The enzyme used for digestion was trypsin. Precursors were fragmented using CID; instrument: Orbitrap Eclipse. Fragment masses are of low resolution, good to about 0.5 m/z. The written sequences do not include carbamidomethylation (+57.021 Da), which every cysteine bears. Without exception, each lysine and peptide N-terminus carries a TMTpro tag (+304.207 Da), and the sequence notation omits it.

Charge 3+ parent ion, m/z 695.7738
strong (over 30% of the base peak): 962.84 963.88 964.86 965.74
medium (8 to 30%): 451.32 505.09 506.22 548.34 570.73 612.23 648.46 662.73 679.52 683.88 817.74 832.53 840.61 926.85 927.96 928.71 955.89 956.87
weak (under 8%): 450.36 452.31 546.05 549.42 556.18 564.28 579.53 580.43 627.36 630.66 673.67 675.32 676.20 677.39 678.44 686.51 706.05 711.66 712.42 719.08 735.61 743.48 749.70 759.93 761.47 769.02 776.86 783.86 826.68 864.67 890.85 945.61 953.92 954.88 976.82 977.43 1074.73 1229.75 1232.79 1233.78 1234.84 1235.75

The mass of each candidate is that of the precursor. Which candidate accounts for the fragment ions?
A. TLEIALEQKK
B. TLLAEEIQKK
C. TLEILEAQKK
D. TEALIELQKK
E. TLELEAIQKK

TLEIALEQKK (A).

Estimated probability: 99%
Annotated peaks: 451.32 = y1; 452.31 = y1 13C; 648.46 = b3; 662.73 = y6 2+; 743.48 = b4-H2O; 761.47 = b4; 832.53 = b5; 840.61 = y9 2+; 945.61 = b6; 1074.73 = b7